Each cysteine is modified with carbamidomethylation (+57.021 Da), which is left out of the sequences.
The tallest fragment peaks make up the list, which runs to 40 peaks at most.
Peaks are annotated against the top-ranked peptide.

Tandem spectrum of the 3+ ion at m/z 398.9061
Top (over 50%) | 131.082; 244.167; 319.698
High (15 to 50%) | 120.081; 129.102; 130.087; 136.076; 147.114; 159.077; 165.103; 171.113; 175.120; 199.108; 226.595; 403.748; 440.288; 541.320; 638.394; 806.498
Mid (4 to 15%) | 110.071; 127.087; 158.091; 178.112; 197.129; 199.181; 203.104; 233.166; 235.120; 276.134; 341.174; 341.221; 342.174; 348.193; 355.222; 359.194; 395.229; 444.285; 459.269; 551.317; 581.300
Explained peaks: 110.071 [Imm-H], 120.081 [Imm-F], 129.102 [y1-H2O], 130.087 [y1-NH3], 147.114 [y1], 233.166 [a2], 355.222 [y6 2+], 395.229 [y7-NH3 2+], 403.748 [y7 2+], 444.285 [y4], 459.269 [y8-NH3 2+], 541.320 [y9 2+], 806.498 [y7]
Putative IDs:
1. LFQPHKPVTK (99%)
Modifications: none
Theoretical neutral mass: 1193.6921 Da
Matched intensity: 31%
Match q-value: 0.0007
Neutral mass: 1193.696 Da

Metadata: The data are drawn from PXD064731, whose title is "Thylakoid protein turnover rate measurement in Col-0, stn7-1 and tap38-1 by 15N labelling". The sample is from Arabidopsis thaliana. Recorded for this sample: strain: Col-0; genotype: wild type; treatment: 15N metabolic labelling. Proteins were digested with trypsin. Tandem mass spectra were obtained on Orbitrap Exploris 240 by means of HCD fragmentation.